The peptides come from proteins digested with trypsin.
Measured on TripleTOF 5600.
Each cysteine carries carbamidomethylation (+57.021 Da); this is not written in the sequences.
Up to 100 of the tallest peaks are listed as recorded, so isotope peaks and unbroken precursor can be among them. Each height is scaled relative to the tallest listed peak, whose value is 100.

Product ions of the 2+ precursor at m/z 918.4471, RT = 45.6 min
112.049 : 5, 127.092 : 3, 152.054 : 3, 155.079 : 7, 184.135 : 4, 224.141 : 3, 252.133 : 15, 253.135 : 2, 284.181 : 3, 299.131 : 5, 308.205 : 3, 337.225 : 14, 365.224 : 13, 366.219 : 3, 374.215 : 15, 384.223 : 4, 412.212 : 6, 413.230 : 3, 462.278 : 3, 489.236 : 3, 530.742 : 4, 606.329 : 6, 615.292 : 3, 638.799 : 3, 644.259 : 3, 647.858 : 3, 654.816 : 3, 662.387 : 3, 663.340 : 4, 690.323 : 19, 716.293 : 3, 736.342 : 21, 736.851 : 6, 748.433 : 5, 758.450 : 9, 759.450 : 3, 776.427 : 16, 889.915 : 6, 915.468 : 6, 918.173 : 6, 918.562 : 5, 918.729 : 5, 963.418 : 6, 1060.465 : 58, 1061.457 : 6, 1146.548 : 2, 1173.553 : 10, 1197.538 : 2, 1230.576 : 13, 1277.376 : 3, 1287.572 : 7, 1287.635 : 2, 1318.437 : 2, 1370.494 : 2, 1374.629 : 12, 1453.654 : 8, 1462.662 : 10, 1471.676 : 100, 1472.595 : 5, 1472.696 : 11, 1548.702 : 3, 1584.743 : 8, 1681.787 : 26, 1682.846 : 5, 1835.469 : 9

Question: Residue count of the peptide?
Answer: It has 19 residues.

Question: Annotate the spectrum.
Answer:
mz,ion
374.215,y3 +QAR
489.236,y4 +D
690.323,y6 +NS
963.418,y9 +GTD
1060.465,y10 +P
530.742,y10++
1173.553,y11 +L
1230.576,y12 +G
1287.572,y13 +G
1374.629,y14 +S
1471.676,y15 +P
736.342,y15++
1584.743,y16 +L
1681.787,y17 +P
155.079,b2 +GP
252.133,b3 +P
365.224,b4 +L
462.278,b5 +P
606.329,b7 +SG
663.340,b8 +G
776.427,b9 +L
1462.662,b16
1453.654,y15-H2O
224.141,a3
337.225,a4
748.433,a9
253.135,b3 13C

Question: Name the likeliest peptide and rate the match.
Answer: GPPLPSGGLPGTDNSDQAR
Probability correct: 99%
Lower-ranked matches: none

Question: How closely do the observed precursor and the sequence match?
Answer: The error is -0.7 ppm, given a calculated m/z of 918.4478.